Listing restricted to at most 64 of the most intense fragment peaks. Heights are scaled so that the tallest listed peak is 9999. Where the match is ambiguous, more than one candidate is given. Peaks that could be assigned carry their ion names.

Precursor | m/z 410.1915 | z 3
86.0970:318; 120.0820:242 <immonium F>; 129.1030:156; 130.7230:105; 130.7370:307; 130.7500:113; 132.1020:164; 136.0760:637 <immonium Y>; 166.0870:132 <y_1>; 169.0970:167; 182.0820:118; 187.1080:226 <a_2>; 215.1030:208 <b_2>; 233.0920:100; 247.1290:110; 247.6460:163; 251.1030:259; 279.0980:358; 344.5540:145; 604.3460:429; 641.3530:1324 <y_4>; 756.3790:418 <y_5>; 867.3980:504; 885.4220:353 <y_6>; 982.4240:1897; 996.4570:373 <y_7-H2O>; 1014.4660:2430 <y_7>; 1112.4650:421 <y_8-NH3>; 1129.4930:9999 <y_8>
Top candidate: VDEEDRRYF
Confidence: 99%
Other candidates: none
Cleavages seen: 6 of 8
Protein match: Vacuolar protein sorting-associated protein 26A (VPS26A, O75436)
Residues: 279-287
Taxon: Homo sapiens
Order not shown by the fragments: R6-Y8

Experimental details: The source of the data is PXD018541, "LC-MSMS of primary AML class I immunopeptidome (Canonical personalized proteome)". organism=Homo sapiens. Sample details: material: xenograft tumor from NSG mouse; clinical group: acute myeloid leukemia; extract: MHC class I peptides. No digest: the peptides were measured without adding a protease. MS used: Q Exactive HF.